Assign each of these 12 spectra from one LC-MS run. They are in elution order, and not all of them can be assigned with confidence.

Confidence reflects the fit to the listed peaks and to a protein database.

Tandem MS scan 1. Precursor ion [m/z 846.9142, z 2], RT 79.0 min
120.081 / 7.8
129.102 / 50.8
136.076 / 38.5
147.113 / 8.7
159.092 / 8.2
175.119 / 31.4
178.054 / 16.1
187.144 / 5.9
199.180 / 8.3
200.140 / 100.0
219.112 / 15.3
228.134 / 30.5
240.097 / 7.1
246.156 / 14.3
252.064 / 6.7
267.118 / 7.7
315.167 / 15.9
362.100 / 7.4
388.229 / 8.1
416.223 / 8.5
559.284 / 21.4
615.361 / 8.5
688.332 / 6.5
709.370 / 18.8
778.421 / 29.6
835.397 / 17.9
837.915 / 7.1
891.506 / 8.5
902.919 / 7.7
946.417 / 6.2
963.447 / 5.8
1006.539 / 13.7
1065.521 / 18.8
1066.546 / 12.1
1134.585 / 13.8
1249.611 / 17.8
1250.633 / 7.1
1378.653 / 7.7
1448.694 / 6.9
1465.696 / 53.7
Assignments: 200.140 (a2), 1465.696 (y12), 136.076 (imm Y), 175.119 (y1), 228.134 (b2), 778.421 (y6), 559.284 (y9-NH3++), 1249.611 (y10), 315.167 (b3), 1134.585 (y9), 1006.539 (y8), 615.361 (y5), 891.506 (y7), 388.229 (y3), 1378.653 (y11), 837.915 (p-H2O++), 1448.694 (y12-NH3)
Assignment: (cam)-AVSEDQDIYNLNVR
Assignment confidence: likely, 65%
Close rivals: -

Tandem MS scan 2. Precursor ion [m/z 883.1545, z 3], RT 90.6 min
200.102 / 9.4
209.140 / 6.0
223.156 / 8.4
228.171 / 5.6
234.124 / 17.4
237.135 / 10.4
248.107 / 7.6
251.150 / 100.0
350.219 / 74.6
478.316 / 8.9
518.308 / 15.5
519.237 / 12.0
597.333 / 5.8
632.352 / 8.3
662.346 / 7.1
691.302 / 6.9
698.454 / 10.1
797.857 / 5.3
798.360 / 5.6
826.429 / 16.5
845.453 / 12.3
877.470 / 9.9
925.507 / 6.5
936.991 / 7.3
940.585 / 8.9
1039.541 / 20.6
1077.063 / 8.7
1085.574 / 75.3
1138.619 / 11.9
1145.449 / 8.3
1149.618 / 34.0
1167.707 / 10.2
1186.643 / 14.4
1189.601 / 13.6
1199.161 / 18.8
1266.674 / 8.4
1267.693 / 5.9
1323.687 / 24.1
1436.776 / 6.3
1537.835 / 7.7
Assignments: 251.150 (b2), 1085.574 (y19++), 350.219 (b3), 1149.618 (y20++), 1323.687 (y11), 1039.541 (y8), 1199.161 (y21++), 826.429 (y6), 518.308 (y4), 1138.619 (y9), 237.135 (internal-HV), 877.470 (p-NH3+++), 478.316 (b4), 1077.063 (y19-NH3++), 1266.674 (y10), 223.156 (a2), 632.352 (y5), 1537.835 (y13), 936.991 (y16++), 662.346 (y11++), 925.507 (y7), 1436.776 (y12), 209.140 (internal-HV-CO), 1267.693 (y22++), 597.333 (b11-H2O++), 228.171 (internal-VK)
Assignment: LHVKPSISTFTLGQVNVH(cam)NPFVR
Assignment confidence: probable, 90%
Close rivals: -

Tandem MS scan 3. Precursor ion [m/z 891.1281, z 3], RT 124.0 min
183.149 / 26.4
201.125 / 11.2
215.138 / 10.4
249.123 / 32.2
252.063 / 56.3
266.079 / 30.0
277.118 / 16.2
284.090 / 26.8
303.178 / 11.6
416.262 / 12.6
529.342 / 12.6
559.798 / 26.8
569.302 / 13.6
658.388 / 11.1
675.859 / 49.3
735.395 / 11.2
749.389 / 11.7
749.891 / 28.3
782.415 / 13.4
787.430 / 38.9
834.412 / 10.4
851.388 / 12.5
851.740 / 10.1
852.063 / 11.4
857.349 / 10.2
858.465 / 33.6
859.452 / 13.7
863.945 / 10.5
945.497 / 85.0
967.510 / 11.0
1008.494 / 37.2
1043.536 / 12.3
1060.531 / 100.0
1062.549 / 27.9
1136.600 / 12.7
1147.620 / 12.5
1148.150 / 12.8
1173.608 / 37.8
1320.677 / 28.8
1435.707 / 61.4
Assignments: 1060.531 (y9), 945.497 (y8), 1435.707 (y12), 675.859 (b14++), 787.430 (y6), 1173.608 (y10), 858.465 (y7), 1320.677 (y11), 749.891 (b15++ isotope), 559.798 (b12-H2O++), 782.415 (b8), 1136.600 (b12), 416.262 (y3), 529.342 (y4), 749.389 (b15++), 303.178 (y2), 201.125 (internal-IS), 658.388 (y5), 215.138 (internal-TI)
Assignment: HKGATISSPLGSVDFLDSAEEILQR isolated at M+1
Assignment confidence: confident, 99%
Close rivals: -

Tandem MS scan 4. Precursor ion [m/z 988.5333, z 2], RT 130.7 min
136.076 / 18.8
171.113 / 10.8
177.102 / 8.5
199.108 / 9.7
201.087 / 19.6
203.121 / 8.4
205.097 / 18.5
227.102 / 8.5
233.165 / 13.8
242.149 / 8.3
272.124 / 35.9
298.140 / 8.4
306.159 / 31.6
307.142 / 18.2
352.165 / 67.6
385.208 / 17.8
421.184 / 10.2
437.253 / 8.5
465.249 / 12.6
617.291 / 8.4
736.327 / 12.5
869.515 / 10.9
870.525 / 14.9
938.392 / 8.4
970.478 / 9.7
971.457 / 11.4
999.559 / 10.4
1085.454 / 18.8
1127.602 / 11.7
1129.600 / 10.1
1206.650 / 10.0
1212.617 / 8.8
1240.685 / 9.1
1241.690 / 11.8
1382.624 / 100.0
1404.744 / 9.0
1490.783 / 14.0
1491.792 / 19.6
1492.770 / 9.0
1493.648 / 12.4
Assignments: 272.124 (b3), 201.087 (b2), 1491.792 (y13 isotope), 136.076 (imm Y), 385.208 (b4), 870.525 (y8 isotope), 1490.783 (y13), 1241.690 (y11 isotope), 1127.602 (y10), 869.515 (y8), 1240.685 (y11)
Assignment: AEALVSYLEEPLRQVVAS isolated at M+2
Assignment confidence: probable, 90%
Close rivals: -

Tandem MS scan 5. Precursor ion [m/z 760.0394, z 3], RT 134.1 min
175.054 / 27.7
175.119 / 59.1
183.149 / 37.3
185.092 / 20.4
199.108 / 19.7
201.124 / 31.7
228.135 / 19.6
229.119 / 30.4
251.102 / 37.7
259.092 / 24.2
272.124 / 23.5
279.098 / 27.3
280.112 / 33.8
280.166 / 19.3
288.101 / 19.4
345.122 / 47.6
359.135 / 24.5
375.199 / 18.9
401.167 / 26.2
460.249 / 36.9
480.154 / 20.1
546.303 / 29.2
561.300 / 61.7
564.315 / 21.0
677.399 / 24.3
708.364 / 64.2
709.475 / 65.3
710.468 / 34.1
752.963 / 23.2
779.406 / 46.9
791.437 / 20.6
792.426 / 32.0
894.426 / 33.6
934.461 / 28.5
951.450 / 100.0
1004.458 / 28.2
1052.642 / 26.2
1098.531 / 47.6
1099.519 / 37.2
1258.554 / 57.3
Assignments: 951.450 (y9), 708.364 (y6), 561.300 (y5), 175.119 (y1), 1258.554 (y11), 1098.531 (y10), 779.406 (y7), 460.249 (y4), 894.426 (y8), 792.426 (b7-H2O), 201.124 (internal-ID-CO), 229.119 (internal-ID), 677.399 (b6-H2O), 564.315 (b5-H2O), 480.154 (internal-C(cam)FGD)
Assignment: LH(ox)LTTIDPIC(cam)FGDAFTGVER
Assignment confidence: unlikely, 35%
Close rivals: -

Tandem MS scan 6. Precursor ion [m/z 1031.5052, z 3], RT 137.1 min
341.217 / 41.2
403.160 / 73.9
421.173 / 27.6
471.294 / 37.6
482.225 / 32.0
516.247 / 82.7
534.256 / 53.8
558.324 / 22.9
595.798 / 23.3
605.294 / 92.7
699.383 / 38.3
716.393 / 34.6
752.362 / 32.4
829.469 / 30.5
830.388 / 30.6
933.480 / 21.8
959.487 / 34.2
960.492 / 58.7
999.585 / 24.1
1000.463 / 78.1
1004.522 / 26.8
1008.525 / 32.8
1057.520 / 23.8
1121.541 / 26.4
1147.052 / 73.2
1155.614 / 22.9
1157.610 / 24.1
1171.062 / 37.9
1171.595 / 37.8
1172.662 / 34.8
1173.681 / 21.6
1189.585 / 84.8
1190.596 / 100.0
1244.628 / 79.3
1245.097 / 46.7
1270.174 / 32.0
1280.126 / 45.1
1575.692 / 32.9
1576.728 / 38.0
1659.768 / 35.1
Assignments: 605.294 (b5), 516.247 (b4-H2O), 403.160 (b3-H2O), 534.256 (b4), 1280.126 (y22++), 1171.062 (y20++), 1659.768 (y14), 752.362 (b6), 830.388 (y14++), 421.173 (b3), 1004.522 (y8), 1121.541 (y19++), 933.480 (y7)
Assignment: (carb)-EFTLAFVELPKDPDQAEDAMEELQKR
Assignment confidence: possible, 40%
Close rivals: -

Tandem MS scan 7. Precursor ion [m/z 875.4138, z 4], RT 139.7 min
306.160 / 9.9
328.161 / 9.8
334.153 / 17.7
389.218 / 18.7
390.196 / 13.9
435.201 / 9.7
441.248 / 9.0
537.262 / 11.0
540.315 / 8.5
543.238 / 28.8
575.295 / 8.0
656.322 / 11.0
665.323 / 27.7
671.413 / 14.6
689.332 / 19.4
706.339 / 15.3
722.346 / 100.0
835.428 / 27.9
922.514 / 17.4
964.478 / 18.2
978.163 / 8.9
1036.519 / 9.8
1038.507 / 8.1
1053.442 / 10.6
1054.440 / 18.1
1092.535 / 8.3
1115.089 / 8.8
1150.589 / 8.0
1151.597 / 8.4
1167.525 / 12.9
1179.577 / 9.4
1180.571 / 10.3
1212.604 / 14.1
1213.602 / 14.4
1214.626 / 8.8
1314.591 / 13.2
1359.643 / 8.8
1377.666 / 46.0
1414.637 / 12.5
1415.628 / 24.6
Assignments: 722.346 (y8), 1377.666 (y15), 543.238 (internal-PTSGAE), 835.428 (y9), 665.323 (y7), 689.332 (y15++), 389.218 (b3), 964.478 (y10), 706.339 (b5), 390.196 (y4), 537.262 (y5), 1180.571 (y13 isotope), 328.161 (internal-NVN), 1179.577 (y13), 441.248 (internal-NVNI), 1359.643 (y15-H2O), 1092.535 (y12), 575.295 (b4)
Assignment: LFQWMGPMGSDC(cam)GIVNVNIPTSGAEIGGAFGGEK isolated at M+2
Assignment confidence: likely, 70%
Close rivals: LFQWMGPMGSDC(cam)GIVN(deam)VNIPTSGAEIGGAFGGEK isolated at M+1 (unlikely, 10%); LFQWMGPMGSDC(cam)GIVNVN(deam)IPTSGAEIGGAFGGEK isolated at M+1 (unlikely, 5%)
The extra dalton could be deamidation or an isotope peak.

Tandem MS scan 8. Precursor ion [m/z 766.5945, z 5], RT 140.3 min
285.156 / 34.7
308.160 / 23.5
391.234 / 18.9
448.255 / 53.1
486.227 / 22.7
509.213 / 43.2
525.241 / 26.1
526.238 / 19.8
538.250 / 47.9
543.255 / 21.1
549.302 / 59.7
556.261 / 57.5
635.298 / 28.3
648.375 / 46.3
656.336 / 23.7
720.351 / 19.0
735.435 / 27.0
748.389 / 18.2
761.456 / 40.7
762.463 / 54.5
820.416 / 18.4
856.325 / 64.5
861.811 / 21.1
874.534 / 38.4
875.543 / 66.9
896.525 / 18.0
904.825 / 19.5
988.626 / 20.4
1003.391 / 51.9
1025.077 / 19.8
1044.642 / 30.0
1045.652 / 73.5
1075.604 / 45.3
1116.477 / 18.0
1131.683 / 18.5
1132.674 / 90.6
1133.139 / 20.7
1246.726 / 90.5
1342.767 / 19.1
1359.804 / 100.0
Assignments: 856.325 (b8), 1003.391 (b9), 1075.604 (y19++), 509.213 (b5), 1025.077 (y18++), 896.525 (y16++), 1116.477 (b10)
Assignment: HGDAQMTDFIEGNFLTEQVEAIKELAGHLTNLKR isolated at M+3
Assignment confidence: possible, 55%
Close rivals: -

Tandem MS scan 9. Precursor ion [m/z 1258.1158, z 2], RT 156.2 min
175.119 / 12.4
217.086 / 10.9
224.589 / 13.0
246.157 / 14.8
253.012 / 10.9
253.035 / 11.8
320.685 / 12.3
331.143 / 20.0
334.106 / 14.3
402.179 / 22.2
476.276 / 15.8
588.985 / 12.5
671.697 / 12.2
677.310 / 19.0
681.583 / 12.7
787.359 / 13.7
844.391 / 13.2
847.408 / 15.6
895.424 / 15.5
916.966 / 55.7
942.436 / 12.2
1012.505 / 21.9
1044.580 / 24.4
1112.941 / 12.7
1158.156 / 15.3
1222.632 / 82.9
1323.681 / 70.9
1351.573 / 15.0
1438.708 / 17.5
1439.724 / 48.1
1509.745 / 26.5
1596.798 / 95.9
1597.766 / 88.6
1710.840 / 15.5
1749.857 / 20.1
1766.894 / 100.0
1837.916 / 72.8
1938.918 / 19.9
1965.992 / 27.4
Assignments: 1766.894 (y16), 1596.798 (y14), 1222.632 (y10), 1837.916 (y17), 1323.681 (y11), 1439.724 (y12 isotope), 1965.992 (y19), 1509.745 (y13), 402.179 (b4), 1012.505 (y8), 1749.857 (y16-NH3), 331.143 (b3), 677.310 (b7), 1438.708 (y12), 246.157 (y2), 787.359 (b9-H2O), 175.119 (y1)
Assignment: AMQAFGAAGLSADTPLAQFFSWAR isolated at M+1
Assignment confidence: confident, 99%
Close rivals: -

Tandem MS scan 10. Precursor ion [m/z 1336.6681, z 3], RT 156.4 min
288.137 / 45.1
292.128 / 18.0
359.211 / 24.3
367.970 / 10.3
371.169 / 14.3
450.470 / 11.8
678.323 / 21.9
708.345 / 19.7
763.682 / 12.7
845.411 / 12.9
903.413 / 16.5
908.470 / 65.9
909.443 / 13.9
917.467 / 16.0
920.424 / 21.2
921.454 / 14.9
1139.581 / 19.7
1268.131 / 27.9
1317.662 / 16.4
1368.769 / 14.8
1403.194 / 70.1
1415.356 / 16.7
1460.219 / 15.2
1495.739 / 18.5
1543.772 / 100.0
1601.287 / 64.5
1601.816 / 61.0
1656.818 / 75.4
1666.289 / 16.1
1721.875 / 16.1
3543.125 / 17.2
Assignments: 1543.772 (b15), 1656.818 (y31-NH3++), 908.470 (y8), 1601.287 (y30++), 288.137 (b3), 1268.131 (y23++), 678.323 (b6), 920.424 (b8), 708.345 (y6), 1495.739 (y28++), 292.128 (internal-YQ), 1317.662 (y24++), 1460.219 (y27++), 371.169 (internal-QQN)
Assignment: MVGVYQQNPALGDVASVEQQLAEN(deam)AKELDTVGDELFK isolated at M+1
Assignment confidence: possible, 55%
Close rivals: MVGVYQQNPALGDVASVEQQ(deam)LAENAKELDTVGDELFK isolated at M+1 (unlikely, 15%); MVGVYQQNPALGDVASVEQ(deam)QLAENAKELDTVGDELFK isolated at M+1 (unlikely, 15%)

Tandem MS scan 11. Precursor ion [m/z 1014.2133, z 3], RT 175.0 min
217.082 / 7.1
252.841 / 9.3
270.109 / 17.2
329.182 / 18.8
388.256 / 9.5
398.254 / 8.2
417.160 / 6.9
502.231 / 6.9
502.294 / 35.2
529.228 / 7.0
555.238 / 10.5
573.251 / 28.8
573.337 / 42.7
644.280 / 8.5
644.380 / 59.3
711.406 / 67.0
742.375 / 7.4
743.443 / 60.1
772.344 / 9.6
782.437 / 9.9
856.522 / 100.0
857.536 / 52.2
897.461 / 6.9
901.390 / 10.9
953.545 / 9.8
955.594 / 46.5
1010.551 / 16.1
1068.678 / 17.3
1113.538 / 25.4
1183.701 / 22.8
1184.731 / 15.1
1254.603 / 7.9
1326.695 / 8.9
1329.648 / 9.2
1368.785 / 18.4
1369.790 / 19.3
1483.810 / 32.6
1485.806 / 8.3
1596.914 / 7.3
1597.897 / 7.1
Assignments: 856.522 (y8), 743.443 (y7), 644.380 (y6), 955.594 (y9), 573.337 (y5), 502.294 (y4), 1483.810 (y14), 573.251 (b6), 1113.538 (b11), 1183.701 (y11), 1369.790 (y13 isotope), 329.182 (internal-SAGL), 1368.785 (y13), 1068.678 (y10), 270.109 (b3-H2O), 901.390 (b9), 555.238 (b6-H2O), 772.344 (b8), 388.256 (y3), 644.280 (b7), 1596.914 (y15), 217.082 (b2), 417.160 (b4)
Assignment: DTAEGVAQELVSAGLIDGQDLVIVAANLQK isolated at M+3
Assignment confidence: confident, 99%
Close rivals: -

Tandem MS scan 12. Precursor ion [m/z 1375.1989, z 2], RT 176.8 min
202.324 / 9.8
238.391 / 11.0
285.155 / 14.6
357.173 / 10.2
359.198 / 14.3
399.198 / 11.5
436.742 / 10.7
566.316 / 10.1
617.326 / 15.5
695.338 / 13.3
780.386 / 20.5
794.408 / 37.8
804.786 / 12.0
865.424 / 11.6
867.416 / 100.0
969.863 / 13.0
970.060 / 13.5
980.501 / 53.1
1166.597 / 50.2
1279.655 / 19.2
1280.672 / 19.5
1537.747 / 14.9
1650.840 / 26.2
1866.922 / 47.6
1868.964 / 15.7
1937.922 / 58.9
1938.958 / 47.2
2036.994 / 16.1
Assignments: 867.416 (y7), 1937.922 (y16), 980.501 (y8), 1166.597 (y9), 1866.922 (y15), 794.408 (b8-NH3), 1650.840 (y13), 780.386 (y6), 1279.655 (y10), 2036.994 (y17), 617.326 (y5), 1537.747 (y12), 285.155 (internal-LNG), 695.338 (b7-NH3), 865.424 (b9-NH3), 399.198 (b4), 357.173 (internal-NIE)
Assignment: NLNGLEAVADTLEELWISYNNIEK isolated at M+1
Assignment confidence: confident, 98%
Close rivals: -

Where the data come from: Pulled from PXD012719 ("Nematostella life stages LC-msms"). Sample from Nematostella vectensis. The protease used was trypsin. Instrument and fragmentation method: Q Exactive, HCD.